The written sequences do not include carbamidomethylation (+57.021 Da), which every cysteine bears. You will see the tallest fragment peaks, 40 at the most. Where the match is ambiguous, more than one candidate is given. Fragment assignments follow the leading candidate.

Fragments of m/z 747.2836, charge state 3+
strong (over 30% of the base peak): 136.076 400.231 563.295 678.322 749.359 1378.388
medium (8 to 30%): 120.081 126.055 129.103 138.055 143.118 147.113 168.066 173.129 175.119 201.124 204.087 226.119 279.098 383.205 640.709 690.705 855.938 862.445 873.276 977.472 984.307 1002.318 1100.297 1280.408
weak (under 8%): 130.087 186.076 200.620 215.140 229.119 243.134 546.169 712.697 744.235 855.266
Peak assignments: Imm-Y (136.076), y1 (175.119), y3(2+) (200.620), int(DL-28) (201.124), int(PQ) (226.119), int(DL) (229.119), int(YD) (279.098), y3-17 (383.205), y3 (400.231), b5 (546.169), y4 (563.295), y5 (678.322), b7-98 (744.235), y6 (749.359), y7 (862.445), b8-98 (873.276), y8 (977.472), b9-98 (1002.318), b9 (1100.297), b11-98 (1280.408), b11 (1378.388)
Peptide call: GDDEET(ph)DEEYDLADYPQR
Confidence: probable
Runners-up: none found
Modified residues: phosphorylation on T6
Formula: C89H127N22O44P
Matched intensity: 73%
Backbone bonds with an ion: 9 of 17
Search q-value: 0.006
Protein match: Vasa intronic protein (101741313, H9JB09)
Residues: 301-318
Neutral mass: 2238.829 Da
Residues the ladder does not order: G1-E5, T6-E9, P16-Q17

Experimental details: Taxonomy: Bombyx mori. The study characterises the N-glycome and N-glycoproteome of the silkworm Bombyx mori larvae and pupae, including virus-susceptible and virus-resistant strains, and finds glucuronylated and phosphorylcholine-modified glycans. The deposited run is a HILIC-enriched tryptic glycopeptide sample used to identify which proteins carry these glycans. Silkworm proteins, HILIC-enriched and trypsin-digested in solution (or gel bands in-gel digested), run on an Ultimate 3000 nano-HPLC with PepMap precolumn and a Q Exactive HF by LC-MS/MS. Sample details: extract: HILIC glycopeptide enrichment, trypsin in-solution digest. The digesting enzyme was trypsin. Acquisition: HCD on Q Exactive HF.